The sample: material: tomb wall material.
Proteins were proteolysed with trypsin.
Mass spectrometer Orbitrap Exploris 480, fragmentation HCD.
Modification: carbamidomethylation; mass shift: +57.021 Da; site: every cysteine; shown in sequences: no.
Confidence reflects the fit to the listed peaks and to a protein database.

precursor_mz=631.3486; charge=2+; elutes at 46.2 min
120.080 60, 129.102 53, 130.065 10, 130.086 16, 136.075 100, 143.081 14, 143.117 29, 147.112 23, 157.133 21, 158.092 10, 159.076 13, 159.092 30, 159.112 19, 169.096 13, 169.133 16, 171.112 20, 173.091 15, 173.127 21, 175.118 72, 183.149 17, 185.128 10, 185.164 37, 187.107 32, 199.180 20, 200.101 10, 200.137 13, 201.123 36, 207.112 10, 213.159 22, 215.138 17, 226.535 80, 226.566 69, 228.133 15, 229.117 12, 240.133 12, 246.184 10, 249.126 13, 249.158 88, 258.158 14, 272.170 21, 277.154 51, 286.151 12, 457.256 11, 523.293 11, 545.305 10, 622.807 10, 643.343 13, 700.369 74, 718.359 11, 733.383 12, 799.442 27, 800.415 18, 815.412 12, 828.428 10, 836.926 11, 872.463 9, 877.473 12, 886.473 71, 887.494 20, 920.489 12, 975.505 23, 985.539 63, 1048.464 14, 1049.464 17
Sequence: YIVSVGSVGQPR, probability 0.99
Modifications: none; Chemical formula: C56H92N16O17; Backbone bonds with an ion: 8 of 11; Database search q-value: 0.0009
Peak labels: 136.08 is immonium Y, 158.09 is y1-NH3, 175.12 is y1, 249.16 is a2, 272.17 is y2, 277.15 is b2, 457.26 is y4, 643.34 is y6, 700.37 is y7, 799.44 is y8, 886.47 is y9, 985.54 is y10